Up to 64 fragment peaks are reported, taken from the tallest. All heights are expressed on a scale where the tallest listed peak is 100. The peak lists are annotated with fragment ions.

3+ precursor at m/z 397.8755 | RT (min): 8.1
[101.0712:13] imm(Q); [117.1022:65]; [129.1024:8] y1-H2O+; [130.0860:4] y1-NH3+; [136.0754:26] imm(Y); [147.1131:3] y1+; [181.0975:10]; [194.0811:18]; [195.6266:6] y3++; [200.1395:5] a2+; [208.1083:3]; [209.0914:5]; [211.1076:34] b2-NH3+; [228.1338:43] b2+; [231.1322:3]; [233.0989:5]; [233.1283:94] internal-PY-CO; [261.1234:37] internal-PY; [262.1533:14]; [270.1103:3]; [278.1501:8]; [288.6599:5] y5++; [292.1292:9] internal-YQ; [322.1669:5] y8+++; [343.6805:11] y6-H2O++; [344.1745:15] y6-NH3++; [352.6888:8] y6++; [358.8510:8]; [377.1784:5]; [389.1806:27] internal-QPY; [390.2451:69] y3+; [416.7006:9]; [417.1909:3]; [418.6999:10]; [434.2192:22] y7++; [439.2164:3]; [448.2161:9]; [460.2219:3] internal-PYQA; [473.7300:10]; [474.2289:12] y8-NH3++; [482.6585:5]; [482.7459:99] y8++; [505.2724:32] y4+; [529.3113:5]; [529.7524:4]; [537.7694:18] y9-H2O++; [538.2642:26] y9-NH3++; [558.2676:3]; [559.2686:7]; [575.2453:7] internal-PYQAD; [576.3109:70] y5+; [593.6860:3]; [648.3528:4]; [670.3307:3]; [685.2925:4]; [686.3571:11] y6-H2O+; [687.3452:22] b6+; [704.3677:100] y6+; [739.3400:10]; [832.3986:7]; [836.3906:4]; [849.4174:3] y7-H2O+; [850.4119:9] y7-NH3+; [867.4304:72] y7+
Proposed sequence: VQPYQADSRK
Confidence: 0.99
Molecular formula: C51H82N16O17
Theoretical neutral mass: 1190.6044 Da
Explained intensity: 79%
Cleavages seen: 7 of 9
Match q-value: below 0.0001
Taxon: Akkermansia muciniphila
Order taken from the database: V1-Q2, S8-R9

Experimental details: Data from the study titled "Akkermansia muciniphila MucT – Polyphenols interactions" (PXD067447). The sample comes from Akkermansia muciniphila ATCC BAA-835. The sample: strain: MucT (ATCC BAA-835); material: cells; medium: basal medium; treatment: vehicle control; time: 21 h. The digestion used trypsin. Instrument = Orbitrap Exploris 480; fragmentation = HCD.